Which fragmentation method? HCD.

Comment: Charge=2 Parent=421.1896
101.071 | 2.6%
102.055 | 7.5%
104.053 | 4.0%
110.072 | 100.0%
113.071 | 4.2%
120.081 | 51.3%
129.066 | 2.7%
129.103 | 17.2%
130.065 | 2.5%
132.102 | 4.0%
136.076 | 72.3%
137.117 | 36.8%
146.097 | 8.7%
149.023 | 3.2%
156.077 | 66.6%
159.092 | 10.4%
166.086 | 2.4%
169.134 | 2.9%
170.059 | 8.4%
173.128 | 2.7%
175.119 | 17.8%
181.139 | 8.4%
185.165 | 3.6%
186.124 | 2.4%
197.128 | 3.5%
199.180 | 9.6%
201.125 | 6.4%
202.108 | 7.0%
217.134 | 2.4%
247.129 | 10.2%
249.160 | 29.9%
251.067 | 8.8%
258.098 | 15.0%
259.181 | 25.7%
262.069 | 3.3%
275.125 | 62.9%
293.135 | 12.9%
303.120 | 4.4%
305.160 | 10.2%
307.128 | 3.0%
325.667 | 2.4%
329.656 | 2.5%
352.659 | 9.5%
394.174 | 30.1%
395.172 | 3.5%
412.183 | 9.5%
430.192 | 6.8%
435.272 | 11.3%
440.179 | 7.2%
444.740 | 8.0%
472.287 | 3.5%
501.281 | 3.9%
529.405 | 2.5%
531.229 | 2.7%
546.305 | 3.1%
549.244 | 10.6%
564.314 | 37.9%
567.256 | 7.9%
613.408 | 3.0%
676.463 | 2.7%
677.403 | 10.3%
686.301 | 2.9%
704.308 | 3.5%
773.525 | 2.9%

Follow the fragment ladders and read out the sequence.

The precursor m/z of 421.1896 at charge 2+ translates to a neutral mass of 840.365 Da.

The y series is read from the C-terminus and starts from water plus a proton (19.018):
y1 156.077: +137.059 = H
y2 293.135: +137.058 = H
y3 430.192: +137.057 = H
y4 567.256: +137.064 = H
y5 704.308: +137.052 = H
Remainder from the last y ion to MH+: 137.06 = H

b series read N-terminus first; origin at a proton (1.007):
b2 275.125: +274.118 = possibly H + H
b3 412.183: +137.058 = H
b4 549.244: +137.061 = H
b5 686.301: +137.057 = H
Last b ion to MH+ minus water: 137.06 = H

HHHHHH is the matched peptide, and its calculated mass is 840.364 Da.

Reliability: highly likely
Explained peaks:
| m/z | ion |
|---|---|
| 110.072 | imm H |
| 156.077 | y1 |
| 247.129 | a2 |
| 275.125 | b2 |
| 293.135 | y2 |
| 352.659 | y5(2+) |
| 394.174 | b3-H2O |
| 412.183 | b3 |
| 430.192 | y3 |
| 531.229 | b4-H2O |
| 549.244 | b4 |
| 567.256 | y4 |
| 686.301 | b5 |
| 704.308 | y5 |